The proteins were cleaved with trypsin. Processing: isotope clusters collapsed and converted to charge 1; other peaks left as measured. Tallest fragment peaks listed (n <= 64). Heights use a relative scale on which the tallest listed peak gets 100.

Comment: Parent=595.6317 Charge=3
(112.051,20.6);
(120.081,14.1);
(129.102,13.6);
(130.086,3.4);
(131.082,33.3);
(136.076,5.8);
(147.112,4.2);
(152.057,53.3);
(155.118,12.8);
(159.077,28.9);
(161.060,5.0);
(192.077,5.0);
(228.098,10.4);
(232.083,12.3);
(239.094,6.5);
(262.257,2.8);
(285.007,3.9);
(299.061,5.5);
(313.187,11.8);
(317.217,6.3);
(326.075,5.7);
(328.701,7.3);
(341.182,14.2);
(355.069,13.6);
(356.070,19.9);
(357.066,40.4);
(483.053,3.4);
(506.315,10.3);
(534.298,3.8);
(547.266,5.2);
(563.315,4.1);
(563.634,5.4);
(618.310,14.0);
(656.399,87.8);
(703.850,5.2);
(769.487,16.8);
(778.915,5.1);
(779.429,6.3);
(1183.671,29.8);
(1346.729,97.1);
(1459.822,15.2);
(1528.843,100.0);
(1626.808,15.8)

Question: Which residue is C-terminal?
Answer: The residue is lysine (K).

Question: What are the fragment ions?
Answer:
y1 147.112
y3 317.217
y6 656.399
y6²⁺ 328.701
y7 769.487
y9²⁺ 506.315
y11 1183.671
y12 1346.729
y13 1459.822
y14 1626.808
b2 159.077
b3 326.075
y1-H2O 129.102
y1-NH3 130.086
y14-H3PO4 1528.843
b3-H3PO4 228.098
b4-H3PO4 341.182
a2 131.082
immonium Y 136.076

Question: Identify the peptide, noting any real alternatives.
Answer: SAS[Phospho]IYGDNKLPLEGLK (very likely, 90%); alternatively S[Phospho]ASIYGDNKLPLEGLK (long shot, 10%)

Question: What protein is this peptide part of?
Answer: Ras GTPase-activating-like protein IQGAP1 (A0A913Y8R9), residues 1456 to 1471; number of other genes with the same peptide: 1.